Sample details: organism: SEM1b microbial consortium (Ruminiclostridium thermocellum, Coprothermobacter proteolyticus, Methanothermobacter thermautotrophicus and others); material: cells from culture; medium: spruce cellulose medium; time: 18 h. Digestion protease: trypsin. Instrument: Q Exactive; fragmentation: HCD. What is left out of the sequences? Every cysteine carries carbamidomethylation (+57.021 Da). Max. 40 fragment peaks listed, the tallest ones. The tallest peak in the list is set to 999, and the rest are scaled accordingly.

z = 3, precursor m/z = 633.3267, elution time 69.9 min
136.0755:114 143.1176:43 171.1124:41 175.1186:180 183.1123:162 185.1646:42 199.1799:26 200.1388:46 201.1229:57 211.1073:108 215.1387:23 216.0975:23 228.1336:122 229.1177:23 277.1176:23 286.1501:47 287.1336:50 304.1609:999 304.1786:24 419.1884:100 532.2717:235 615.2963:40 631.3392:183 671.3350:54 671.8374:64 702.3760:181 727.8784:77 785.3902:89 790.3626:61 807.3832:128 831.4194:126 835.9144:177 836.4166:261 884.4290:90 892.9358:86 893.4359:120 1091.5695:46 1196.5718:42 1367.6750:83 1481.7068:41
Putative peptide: LNTDIIDIFEAVIDER with a sodium ion in place of a proton (+21.982 Da) (unlocalised) [90%]
Source protein: Phosphoribosylamine--glycine ligase (purD, A3DEU8) | Protein positions: 300-315
Assigned peaks: 175.1186 y1; 304.1609 y2; 419.1884 y3; 532.2717 y4; 631.3392 y5; 702.3760 y6; 831.4194 y7; 1091.5695 y9; 671.3350 y11(2+); 727.8784 y12(2+); 785.3902 y13(2+); 835.9144 y14(2+); 892.9358 y15(2+); 228.1336 b2; 807.3832 b7; 1196.5718 b10; 286.1501 y2-18; 287.1336 y2-17; 884.4290 y15-17(2+); 211.1073 b2-17; 790.3626 b7-17; 200.1388 a2; 143.1176 AV-28 internal; 171.1124 AV internal; 201.1229 DI-28 internal; 216.0975 NT internal; 229.1177 DI internal; 277.1176 FE internal; 671.8374 y11(2+) iso1; 836.4166 y14(2+) iso1; 893.4359 y15(2+) iso1